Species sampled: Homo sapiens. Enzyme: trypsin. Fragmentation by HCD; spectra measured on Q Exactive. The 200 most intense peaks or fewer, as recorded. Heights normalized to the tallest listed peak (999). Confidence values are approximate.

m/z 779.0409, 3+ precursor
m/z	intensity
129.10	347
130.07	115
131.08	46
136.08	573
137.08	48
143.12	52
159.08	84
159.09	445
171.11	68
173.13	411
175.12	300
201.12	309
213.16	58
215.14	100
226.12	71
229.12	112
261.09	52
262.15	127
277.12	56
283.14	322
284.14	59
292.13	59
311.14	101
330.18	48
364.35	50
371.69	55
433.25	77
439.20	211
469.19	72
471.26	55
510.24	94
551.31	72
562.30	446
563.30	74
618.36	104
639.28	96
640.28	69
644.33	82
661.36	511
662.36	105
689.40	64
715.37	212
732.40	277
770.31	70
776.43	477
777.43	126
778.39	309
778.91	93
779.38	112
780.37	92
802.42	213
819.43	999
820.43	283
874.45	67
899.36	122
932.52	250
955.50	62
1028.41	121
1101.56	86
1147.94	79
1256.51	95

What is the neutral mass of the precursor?
It comes to 2334.101 Da, via (m/z − 1.00728) × 3.

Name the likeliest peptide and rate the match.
{"FYQAEMEELDFISAVEK[+43.0058]SR": "90%"}

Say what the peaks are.
819.43 = y(7), 136.08 = imm Y, 661.36 = y(5), 562.30 = y(4), 173.13 = int. IS-28, 283.14 = a(2), 201.12 = int. IS, 175.12 = y(1), 820.43 = y(7)+i, 732.40 = y(6), 932.52 = y(8), 715.37 = y(6)-17, 439.20 = b(3), 262.15 = y(2), 899.36 = b(7), 1028.41 = b(8), 229.12 = int. LD, 311.14 = b(2), 639.28 = b(5), 1256.51 = b(10), 510.24 = b(4), 159.08 = int. SA, 644.33 = y(5)-17, 433.25 = y(3), 563.30 = y(4)+i, 640.28 = b(5)+i, 171.11 = int. AV, 292.13 = int. YQ, 471.26 = int. AVEK[+43.0058], 143.12 = int. AV-28, 261.09 = int. EM, 137.08 = imm Y+i, 131.08 = int. SA-28

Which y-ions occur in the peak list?
y1, y2, y3, y4, y5, y6, y7 and y8.

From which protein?
Serpin B6 (SERPINB6, P35237), residues 113 to 131.

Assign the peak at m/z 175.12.
mz=175.12; ion=y(1); description=the last residue (R), charge 1+